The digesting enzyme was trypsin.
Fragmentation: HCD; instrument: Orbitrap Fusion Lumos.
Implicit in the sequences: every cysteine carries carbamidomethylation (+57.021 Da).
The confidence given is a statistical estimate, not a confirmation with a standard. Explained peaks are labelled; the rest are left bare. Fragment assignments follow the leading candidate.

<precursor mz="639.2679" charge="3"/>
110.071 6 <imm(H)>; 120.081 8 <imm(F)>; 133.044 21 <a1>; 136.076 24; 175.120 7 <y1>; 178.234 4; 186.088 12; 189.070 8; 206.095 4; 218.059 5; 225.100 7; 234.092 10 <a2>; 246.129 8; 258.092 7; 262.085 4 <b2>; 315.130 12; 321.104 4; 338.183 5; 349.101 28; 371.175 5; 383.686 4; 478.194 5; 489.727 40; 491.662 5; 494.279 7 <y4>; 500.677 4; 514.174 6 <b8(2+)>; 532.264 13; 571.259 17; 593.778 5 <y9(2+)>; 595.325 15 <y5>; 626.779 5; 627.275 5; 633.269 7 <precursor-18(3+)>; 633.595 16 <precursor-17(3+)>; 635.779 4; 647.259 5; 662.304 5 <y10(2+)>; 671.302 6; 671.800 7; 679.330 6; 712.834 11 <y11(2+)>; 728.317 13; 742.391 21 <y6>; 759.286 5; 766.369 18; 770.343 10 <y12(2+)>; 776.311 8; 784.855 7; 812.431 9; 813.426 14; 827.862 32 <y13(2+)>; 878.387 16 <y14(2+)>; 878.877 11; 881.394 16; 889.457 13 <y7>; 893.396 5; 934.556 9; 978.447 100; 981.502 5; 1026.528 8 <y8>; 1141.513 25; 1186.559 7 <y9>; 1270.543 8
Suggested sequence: CTDDTHCHFFTFATR
Reliability: 0.99
Alternatives: none found
Mods: only the fixed ones | Theoretical neutral mass: 1914.7778 Da | Matched intensity: 31% | Bond coverage: 12 of 14 | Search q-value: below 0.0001 | Neutral mass: 1914.782 Da | Order not fixed by the main ion series: F12-T14
Probably mixed in: MGCINAEYPDSFGHYR, charge 3, m/z 639.61; its peaks: b2 189.070, y2 338.183, b3 349.101, y4 532.264, y5 679.330, y6 766.369, b7 776.311, y7 881.394, y8 978.447, y9 1141.513